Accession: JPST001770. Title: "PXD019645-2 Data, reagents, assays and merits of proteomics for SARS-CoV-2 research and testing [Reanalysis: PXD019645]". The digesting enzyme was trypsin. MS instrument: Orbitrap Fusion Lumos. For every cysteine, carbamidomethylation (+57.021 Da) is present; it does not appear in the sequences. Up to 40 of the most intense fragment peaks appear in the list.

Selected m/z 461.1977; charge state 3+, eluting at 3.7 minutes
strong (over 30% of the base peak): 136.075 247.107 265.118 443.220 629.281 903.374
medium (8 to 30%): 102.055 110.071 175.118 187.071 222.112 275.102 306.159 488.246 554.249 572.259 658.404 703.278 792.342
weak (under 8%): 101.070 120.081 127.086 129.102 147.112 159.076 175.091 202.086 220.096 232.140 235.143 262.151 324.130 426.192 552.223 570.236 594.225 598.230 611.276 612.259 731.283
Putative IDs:
  (-17.03)-QTEHDHYPESR - 0.95
Precursor mass error: +1.3 ppm | Backbone bonds with an ion: 5 of 10 | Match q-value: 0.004 | Stretches of unproven order: Q1-D5, P8-E9
Peak assignments: Imm-Y at 136.075; y1+ at 175.118; Imm-H at 110.071; Imm-E at 102.055; a6+ at 703.278; y4+ at 488.246; b5+ at 594.225; y2+ at 262.151; b6+ at 731.283; Imm-Q at 101.070